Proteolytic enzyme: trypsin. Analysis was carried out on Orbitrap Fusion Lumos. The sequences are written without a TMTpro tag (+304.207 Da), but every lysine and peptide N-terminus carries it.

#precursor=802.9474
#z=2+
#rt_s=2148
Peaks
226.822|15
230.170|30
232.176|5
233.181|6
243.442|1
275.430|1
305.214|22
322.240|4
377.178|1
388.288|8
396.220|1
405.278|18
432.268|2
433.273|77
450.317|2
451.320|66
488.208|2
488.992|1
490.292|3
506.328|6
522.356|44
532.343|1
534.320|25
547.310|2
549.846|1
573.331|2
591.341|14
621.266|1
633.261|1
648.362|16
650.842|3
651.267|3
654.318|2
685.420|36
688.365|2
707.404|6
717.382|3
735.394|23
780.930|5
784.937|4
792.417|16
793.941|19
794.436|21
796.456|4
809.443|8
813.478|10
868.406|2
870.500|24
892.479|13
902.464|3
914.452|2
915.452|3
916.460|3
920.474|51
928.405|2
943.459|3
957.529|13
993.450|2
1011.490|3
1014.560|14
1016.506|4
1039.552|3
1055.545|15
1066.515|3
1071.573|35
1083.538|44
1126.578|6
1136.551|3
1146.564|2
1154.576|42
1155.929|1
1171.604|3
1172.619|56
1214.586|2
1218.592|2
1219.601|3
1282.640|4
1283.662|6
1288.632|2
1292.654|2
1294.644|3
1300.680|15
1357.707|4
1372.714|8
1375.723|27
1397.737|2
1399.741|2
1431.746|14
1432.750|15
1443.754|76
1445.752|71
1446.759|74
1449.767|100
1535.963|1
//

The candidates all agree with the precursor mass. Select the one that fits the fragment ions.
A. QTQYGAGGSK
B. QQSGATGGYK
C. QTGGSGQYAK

QTGGSGQYAK, option C.

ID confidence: 99%
Ion assignments: cleaved tag (305.214) | a1 (405.278) | b1 (433.273) | y1 (451.320) | a2 (506.328) | y2 (522.356) | b2 (534.320) | b3-H2O (573.331) | b3 (591.341) | b4 (648.362) | y3 (685.420) | a5 (707.404) | b5-H2O (717.382) | b5 (735.394) | b6 (792.417) | precursor-H2O++ (793.941) | precursor-NH3++ (794.436) | y4-NH3 (796.456) | y4 (813.478) | y5 (870.500) | a7 (892.479) | b7-H2O (902.464) | b7 (920.474) | y6 (957.529) | y7 (1014.560) | a8 (1055.545) | b8-NH3 (1066.515) | y8 (1071.573) | b8 (1083.538) | a9 (1126.578) | b9 (1154.576) | y9 (1172.619)